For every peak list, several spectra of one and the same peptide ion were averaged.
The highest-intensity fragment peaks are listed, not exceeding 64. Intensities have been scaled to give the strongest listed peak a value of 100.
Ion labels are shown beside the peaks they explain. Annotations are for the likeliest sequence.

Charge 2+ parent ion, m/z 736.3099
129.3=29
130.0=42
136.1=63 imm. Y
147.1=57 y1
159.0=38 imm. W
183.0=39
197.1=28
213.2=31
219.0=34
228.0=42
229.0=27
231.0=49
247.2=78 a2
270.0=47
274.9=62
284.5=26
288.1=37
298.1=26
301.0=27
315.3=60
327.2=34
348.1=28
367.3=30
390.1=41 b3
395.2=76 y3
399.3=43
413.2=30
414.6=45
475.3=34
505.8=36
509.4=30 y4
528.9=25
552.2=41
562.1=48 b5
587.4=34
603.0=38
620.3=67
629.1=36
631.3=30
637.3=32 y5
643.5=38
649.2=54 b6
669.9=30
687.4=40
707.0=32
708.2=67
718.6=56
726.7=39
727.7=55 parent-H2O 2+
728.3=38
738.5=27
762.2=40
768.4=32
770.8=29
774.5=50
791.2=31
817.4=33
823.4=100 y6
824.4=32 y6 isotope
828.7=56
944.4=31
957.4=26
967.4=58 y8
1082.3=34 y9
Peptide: Q(-17.03)YDDGSWQNTFK (secure)
Intensity explained: 30%; Cleavages seen: 8 of 11; Order not shown by the fragments: Q1-D3, T10-F11

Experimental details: Taxonomy: Escherichia coli. Fragmentation | HCD. Fragment masses are of low resolution, good to about 0.5 m/z.